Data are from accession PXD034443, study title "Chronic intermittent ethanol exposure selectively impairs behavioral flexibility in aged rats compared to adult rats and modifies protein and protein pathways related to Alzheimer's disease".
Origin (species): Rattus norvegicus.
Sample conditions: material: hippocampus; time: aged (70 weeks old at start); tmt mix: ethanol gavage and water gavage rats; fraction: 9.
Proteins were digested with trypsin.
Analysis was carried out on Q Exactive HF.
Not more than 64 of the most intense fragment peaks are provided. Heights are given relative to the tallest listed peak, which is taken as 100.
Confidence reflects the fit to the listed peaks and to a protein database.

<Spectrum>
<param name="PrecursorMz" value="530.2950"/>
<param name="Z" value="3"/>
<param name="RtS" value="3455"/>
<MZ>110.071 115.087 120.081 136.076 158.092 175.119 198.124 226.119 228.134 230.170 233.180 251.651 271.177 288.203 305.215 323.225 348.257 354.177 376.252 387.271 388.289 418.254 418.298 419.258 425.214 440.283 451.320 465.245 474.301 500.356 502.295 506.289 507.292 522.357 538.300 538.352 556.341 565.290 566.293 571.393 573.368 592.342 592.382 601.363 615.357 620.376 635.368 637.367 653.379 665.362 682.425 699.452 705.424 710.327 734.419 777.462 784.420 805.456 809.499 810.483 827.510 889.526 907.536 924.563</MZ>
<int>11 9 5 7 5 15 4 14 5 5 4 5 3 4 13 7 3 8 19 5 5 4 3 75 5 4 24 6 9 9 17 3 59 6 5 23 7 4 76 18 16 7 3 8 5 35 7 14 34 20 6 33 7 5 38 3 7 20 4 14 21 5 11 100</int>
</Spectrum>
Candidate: (tmtpro)-AMINAMDSK(tmtpro) (confidence 0.99)
PTMs: a TMTpro tag on the N-terminus and a TMTpro tag on K9
Formula: C55[13C]14H119N13[15N]4O20S2
Theoretical neutral mass: 1587.8610 Da
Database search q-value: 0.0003
Protein match: Citron rho-interacting kinase (Cit, E9PSL7)
Taxon: Rattus norvegicus
Fragment annotation:
- 451.320: y1
- 538.352: y2
- 653.379: y3
- 784.420: y4
- 376.252: b1
- 507.292: b2
- 620.376: b3
- 734.419: b4
- 805.456: b5
- 635.368: y3-H2O
- 348.257: a1
- 592.382: a3
- 777.462: a5
- 305.215: intact tag